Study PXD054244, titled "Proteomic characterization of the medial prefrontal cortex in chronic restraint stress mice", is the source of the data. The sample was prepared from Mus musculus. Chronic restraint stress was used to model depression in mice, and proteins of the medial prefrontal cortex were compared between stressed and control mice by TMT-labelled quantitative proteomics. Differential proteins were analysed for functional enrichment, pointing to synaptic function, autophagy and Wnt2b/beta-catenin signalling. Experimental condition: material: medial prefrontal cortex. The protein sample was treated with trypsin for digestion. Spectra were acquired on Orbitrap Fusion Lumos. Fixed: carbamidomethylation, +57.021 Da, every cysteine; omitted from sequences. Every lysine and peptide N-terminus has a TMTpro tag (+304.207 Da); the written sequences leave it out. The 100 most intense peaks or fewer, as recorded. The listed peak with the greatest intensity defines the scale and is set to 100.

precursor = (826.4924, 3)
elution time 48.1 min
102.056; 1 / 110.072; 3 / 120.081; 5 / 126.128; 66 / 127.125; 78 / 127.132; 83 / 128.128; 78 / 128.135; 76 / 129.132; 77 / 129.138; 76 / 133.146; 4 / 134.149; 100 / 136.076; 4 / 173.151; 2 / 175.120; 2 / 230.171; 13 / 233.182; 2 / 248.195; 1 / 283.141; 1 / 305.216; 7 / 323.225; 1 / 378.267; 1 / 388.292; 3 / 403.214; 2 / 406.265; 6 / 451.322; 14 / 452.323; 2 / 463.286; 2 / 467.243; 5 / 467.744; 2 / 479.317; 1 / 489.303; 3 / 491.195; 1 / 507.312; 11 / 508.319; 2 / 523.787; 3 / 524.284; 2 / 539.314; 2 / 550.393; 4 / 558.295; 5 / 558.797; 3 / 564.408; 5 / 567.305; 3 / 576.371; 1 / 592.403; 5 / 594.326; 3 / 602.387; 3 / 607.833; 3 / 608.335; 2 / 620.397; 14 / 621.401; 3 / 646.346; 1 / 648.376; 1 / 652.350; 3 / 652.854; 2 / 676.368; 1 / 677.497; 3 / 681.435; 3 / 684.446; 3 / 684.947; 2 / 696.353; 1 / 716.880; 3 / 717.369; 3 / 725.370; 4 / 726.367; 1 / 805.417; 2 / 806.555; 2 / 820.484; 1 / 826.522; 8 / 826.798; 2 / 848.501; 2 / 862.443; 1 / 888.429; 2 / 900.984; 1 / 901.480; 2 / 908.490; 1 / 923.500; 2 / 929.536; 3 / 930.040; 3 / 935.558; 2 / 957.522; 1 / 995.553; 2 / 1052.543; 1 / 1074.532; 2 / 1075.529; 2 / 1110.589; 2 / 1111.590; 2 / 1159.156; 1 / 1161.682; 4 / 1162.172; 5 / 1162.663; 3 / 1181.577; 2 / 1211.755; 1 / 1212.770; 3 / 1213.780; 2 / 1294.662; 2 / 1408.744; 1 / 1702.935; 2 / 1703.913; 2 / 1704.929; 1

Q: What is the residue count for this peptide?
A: Residues: 13.

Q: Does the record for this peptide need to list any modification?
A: No.

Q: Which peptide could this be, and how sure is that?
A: TTLPMFDKEELLK
Chance of being right: 99%

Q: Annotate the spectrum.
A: Imm-E (102.056); Imm-F (120.081); reporter (126.128); reporter (127.125); reporter (127.132); reporter (128.128); reporter (128.135); reporter (129.132); reporter (129.138); reporter (133.146); reporter (134.149); tag ion (305.216); a1+ (378.267); b1+ (406.265); y1+ (451.322); y1+ 13C (452.323); a2+ (479.317); b2-H2O+ (489.303); int(PMFD) (491.195); b2+ (507.312); b2+ 13C (508.319); y2+ (564.408); a3+ (592.403); b3-H2O+ (602.387); b3+ (620.397); b3+ 13C (621.401); y3+ (677.497); y6++ (684.446); y6++ 13C (684.947); prec-H2O+++ (820.484); b5+ (848.501); b10++ (900.984); b10++ 13C (901.480); int(PMFDK) (923.500); y10++ (929.536); y10++ 13C (930.040); y5+ (935.558); b11++ (957.522); b6+ (995.553); int(PMFDKE) (1052.543); b7+ (1110.589); b7+ 13C (1111.590)